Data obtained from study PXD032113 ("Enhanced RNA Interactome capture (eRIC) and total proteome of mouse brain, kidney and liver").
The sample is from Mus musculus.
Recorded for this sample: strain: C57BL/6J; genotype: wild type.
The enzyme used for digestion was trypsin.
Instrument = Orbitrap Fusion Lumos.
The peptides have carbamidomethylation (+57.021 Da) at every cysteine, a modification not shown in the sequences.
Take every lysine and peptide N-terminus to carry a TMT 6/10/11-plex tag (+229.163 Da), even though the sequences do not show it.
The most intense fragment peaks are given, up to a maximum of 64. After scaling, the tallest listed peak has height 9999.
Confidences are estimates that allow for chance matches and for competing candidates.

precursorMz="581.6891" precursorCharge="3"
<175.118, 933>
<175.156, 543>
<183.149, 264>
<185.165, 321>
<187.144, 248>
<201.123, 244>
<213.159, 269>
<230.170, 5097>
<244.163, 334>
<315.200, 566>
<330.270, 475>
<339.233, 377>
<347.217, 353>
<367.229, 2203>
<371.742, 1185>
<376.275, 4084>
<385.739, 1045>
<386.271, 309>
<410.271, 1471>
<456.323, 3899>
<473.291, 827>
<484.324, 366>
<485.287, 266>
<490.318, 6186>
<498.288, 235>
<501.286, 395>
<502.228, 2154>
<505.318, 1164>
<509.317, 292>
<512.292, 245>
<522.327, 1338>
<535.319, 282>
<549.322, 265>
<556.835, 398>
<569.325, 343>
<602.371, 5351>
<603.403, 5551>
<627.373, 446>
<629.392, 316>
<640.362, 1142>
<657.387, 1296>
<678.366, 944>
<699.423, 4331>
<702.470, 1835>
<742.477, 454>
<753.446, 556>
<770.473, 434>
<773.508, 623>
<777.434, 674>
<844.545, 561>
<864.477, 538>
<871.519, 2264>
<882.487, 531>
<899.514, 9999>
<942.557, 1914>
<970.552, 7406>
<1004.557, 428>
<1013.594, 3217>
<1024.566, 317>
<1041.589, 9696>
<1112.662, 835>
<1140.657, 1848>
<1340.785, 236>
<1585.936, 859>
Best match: REAALEAAVLNK
Posterior probability: 0.99
Next best: nothing close
Calculated monoisotopic mass: 1742.0456 Da | Precursor mass error: -0.1 ppm | Matched intensity: 68% | Bonds covered: 9 of 11 | Observed mass: 1742.045 Da | Order not shown by the fragments: E2-A4
Assigned peaks:
int. VL-CO: 185.165
int. VL: 213.159
tag ion: 230.170
y(1): 376.275
b(5)++: 385.739
b(1): 386.271
y(2)-NH3: 473.291
y(2): 490.318
b(2)-NH3: 498.288
b(8)-H2O++: 512.292
b(3)-NH3: 569.325
y(3): 603.403
b(10)++: 627.373
a(4): 629.392
b(4)-NH3: 640.362
b(4): 657.387
y(4): 702.470
a(5): 742.477
b(5)-NH3: 753.446
b(5): 770.473
y(5): 773.508
y(6): 844.545
a(6): 871.519
b(6)-NH3: 882.487
b(6): 899.514
a(7): 942.557
b(7): 970.552
a(8): 1013.594
b(8)-NH3: 1024.566
b(8): 1041.589
a(9): 1112.662
b(9): 1140.657